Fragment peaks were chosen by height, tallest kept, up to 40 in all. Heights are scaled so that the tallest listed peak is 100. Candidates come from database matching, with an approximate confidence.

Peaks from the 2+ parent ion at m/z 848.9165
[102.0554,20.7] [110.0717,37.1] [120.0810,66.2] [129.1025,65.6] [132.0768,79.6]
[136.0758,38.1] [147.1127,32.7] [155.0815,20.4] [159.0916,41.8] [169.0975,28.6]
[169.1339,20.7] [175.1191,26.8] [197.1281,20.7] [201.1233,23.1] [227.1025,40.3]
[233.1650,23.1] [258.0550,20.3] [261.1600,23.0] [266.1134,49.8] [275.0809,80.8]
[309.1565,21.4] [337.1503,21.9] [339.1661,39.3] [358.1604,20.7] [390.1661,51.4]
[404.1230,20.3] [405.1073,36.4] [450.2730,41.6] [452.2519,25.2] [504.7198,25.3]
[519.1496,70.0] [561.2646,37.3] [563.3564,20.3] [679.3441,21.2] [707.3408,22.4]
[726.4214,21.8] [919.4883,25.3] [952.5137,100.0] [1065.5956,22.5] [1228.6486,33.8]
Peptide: NC(+57.02)EDIIPEYLGFVK (secure)
Modified residues: carbamidomethylation on C2
Formula: C77H117N17O24S
Precursor error: +0.4 ppm
Matched intensity: 52%
Bonds covered: 9 of 13
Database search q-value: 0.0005
Precursor neutral mass: 1695.818 Da
Peptide ends: one end was not made by the enzyme
Residues whose order the peaks leave open: N1-C2, P7-E8, G11-V13
Peak labels: 102.0554 immonium E, 120.0810 immonium F, 129.1025 y(1)-H2O, 136.0758 immonium Y, 147.1127 y(1), 258.0550 b(2)-NH3, 275.0809 b(2), 358.1604 int. EDI, 390.1661 int. PEY, 404.1230 b(3), 405.1073 int. C(+57.02)ED, 450.2730 y(4), 519.1496 b(4), 563.3564 y(5), 707.3408 int. PEYLGF, 726.4214 y(6), 952.5137 y(8), 1065.5956 y(9)

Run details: The sample was prepared from Arabidopsis thaliana. Bead-bound IP proteins denatured in GdmCl, filter-aided (10 kDa) trypsin digestion, C18 StageTip desalting; nano-LC C18 90 min gradient on Q Exactive Plus, top-20 DDA HCD. Conditions of this sample: genotype: FER-GFP transgenic; treatment: FER-GFP pull-down. For digestion, trypsin was used. The mass spectrometer used was Q Exactive Plus, with HCD as the fragmentation method.